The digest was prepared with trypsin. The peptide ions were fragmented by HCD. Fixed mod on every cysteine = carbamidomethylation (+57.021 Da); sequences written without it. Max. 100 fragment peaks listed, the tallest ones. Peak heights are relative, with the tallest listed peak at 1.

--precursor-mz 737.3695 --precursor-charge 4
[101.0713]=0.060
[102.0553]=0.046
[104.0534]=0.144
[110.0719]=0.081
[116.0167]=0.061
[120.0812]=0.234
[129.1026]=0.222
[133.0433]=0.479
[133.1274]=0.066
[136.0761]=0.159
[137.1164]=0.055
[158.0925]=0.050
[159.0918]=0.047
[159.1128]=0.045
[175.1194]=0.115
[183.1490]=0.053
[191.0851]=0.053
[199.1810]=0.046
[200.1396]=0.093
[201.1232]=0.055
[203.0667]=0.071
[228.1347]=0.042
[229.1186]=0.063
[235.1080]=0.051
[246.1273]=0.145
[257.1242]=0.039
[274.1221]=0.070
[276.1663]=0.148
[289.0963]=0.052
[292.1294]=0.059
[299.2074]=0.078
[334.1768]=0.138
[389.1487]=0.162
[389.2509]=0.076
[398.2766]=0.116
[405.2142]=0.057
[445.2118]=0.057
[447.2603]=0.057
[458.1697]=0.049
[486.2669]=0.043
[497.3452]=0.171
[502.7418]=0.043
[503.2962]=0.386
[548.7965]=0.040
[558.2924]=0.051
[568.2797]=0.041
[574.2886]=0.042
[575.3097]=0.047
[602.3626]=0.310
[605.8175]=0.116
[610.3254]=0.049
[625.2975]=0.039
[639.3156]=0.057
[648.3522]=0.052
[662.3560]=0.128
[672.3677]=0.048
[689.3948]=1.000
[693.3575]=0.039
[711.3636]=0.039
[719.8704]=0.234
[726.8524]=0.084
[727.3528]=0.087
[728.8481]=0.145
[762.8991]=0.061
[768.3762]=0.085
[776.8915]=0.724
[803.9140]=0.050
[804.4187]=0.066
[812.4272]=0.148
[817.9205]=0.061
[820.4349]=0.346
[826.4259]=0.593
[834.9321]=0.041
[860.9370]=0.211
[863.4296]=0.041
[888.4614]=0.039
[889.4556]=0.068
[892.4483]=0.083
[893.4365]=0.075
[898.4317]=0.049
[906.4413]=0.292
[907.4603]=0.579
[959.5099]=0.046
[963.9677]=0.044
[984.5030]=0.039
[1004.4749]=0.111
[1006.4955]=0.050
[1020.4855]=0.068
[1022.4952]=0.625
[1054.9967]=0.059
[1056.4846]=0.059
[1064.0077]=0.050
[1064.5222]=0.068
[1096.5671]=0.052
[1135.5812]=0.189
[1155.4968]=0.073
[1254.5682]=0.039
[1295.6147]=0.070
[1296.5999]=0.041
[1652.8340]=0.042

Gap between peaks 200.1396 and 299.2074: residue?
The difference is 99.0678, which corresponds to valine (V), residue mass 99.0684.

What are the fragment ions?
* 102.0553 = imm(E)
* 104.0534 = imm(M)
* 110.0719 = imm(H)
* 120.0812 = imm(F)
* 133.0433 = imm(C(cam))
* 158.0925 = y1-NH3
* 175.1194 = y1
* 200.1396 = b2
* 201.1232 = int. ID-CO
* 203.0667 = int. DS
* 228.1347 = int. NI
* 229.1186 = int. ID
* 246.1273 = int. CI-CO
* 274.1221 = int. CI
* 276.1663 = y2
* 299.2074 = b3
* 389.1487 = int. CID
* 389.2509 = y3
* 398.2766 = b4
* 486.2669 = y4-NH3
* 497.3452 = b5
* 502.7418 = y9-H2O++
* 503.2962 = y4
* 548.7965 = b10++
* 602.3626 = y5
* 605.8175 = b11++
* 662.3560 = b12++
* 672.3677 = y6-NH3
* 689.3948 = y6
* 711.3636 = b13-NH3++
* 719.8704 = b13++
* 768.3762 = b14-NH3++
* 776.8915 = b14++
* 817.9205 = b15-NH3++
* 820.4349 = y7
* 826.4259 = b15++
* 889.4556 = y8-H2O
* 906.4413 = b16++
* 907.4603 = y8
* 1004.4749 = y9-H2O
* 1022.4952 = y9
* 1064.0077 = b19++
* 1135.5812 = y10
* 1295.6147 = y11

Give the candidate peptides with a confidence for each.
  KAVVVFDEAHNIDNVCIDSMSVNLTR - 99%

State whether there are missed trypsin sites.
1, namely after K1.

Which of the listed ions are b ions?
b2, b3, b4, b5, b10, b11, b12, b13, b14, b15, b16 and b19.

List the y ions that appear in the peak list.
y1, y2, y3, y4, y5, y6, y7, y8, y9, y10 and y11.

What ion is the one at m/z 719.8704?
Ion: b13++. m/z: 719.8704. Corresponds to the first 13 residues (KAVVVFDEAHNID), charge 2+.